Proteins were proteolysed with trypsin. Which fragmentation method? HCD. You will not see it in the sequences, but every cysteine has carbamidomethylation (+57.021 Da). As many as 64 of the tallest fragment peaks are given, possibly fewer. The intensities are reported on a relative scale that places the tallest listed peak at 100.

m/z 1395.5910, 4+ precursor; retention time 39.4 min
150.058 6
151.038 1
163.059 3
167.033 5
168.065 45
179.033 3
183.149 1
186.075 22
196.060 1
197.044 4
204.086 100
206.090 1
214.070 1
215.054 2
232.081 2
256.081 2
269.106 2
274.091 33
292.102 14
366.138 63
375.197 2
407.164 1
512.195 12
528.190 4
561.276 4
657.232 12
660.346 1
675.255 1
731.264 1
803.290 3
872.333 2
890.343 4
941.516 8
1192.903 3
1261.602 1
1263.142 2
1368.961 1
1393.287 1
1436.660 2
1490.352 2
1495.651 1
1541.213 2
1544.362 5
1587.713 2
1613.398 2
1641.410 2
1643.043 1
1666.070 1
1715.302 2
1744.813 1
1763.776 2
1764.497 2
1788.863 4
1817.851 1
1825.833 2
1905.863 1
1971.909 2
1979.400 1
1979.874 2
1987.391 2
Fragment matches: -
Candidate peptides: not identified